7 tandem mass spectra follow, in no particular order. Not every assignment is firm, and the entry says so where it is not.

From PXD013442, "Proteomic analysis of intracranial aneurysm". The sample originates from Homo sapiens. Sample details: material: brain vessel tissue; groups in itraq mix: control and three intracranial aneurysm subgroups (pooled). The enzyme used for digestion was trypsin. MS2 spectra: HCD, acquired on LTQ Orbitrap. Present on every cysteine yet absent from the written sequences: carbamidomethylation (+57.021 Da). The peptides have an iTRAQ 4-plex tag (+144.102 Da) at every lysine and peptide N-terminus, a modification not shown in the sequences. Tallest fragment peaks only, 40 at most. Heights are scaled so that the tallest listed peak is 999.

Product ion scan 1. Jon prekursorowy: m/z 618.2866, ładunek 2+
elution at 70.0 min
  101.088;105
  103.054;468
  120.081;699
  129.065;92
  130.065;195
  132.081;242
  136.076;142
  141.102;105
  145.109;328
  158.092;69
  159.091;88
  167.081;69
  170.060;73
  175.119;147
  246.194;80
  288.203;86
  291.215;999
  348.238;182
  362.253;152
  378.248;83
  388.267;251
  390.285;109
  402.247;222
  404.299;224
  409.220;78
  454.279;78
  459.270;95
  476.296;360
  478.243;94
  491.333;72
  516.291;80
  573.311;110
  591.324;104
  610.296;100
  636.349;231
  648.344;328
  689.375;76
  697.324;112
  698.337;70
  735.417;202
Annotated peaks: none made
ID: not identified
Observed mass: 1234.559 Da

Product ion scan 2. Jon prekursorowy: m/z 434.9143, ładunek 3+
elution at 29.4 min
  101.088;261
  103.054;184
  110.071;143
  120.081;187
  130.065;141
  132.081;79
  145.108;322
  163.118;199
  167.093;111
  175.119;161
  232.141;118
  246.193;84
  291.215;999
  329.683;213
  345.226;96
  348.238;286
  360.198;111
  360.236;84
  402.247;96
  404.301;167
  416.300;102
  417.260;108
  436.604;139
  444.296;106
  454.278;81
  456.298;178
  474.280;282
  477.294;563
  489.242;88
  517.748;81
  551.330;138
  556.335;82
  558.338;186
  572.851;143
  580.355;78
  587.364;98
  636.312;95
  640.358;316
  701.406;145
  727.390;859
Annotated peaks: none made
ID: unassigned
Observed mass: 1301.721 Da

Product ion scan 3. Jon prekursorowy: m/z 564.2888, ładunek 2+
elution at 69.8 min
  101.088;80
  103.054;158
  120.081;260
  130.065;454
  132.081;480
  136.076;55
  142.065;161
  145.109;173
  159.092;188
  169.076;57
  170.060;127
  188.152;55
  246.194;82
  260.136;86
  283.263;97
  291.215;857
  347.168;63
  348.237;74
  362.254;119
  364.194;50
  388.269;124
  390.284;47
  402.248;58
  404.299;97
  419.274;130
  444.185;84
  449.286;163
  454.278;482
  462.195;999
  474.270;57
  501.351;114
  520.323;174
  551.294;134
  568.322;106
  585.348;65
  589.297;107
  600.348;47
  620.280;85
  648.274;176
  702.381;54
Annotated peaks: none made
ID: unknown
Observed mass: 1126.563 Da

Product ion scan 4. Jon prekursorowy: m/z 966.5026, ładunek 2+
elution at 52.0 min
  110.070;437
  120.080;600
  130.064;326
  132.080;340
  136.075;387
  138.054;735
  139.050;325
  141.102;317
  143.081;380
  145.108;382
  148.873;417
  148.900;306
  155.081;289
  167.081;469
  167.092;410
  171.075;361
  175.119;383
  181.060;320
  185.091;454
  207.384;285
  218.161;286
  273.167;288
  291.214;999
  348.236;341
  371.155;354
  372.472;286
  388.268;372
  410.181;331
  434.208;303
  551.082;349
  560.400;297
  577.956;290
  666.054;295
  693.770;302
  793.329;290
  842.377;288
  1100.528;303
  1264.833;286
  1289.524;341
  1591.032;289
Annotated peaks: none made
ID: no reliable match
Observed mass: 1930.991 Da

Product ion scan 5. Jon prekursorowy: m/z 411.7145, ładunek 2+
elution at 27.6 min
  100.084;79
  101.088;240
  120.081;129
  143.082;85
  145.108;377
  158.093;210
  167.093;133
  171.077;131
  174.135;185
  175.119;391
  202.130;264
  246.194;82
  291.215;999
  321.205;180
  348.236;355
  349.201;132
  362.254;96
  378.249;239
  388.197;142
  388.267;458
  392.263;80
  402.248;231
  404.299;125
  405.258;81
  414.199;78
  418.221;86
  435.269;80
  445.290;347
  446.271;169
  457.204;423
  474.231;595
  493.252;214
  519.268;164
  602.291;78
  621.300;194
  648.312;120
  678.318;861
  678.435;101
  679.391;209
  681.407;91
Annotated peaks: none made
ID: unassigned
Observed mass: 821.414 Da

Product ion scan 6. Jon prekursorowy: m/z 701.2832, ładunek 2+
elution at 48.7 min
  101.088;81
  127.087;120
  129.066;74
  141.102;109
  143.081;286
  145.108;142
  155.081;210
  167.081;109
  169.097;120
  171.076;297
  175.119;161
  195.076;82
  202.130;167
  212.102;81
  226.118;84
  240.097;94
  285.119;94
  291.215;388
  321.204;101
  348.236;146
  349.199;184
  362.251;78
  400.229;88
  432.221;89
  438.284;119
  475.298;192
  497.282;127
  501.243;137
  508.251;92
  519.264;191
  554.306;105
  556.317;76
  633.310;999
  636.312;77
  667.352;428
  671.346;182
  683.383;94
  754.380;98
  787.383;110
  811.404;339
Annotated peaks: none made
ID: no peptide assigned
Observed mass: 1400.552 Da

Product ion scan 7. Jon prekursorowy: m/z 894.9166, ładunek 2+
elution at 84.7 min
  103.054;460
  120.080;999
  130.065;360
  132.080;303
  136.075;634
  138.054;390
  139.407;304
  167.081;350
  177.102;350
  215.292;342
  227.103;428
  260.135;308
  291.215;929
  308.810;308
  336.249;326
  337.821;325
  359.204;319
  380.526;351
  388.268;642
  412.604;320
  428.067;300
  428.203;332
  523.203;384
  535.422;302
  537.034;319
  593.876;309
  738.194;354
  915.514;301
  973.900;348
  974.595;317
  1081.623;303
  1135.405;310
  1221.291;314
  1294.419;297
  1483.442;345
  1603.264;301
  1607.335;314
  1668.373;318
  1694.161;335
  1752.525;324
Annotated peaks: none made
ID: unassigned
Observed mass: 1787.819 Da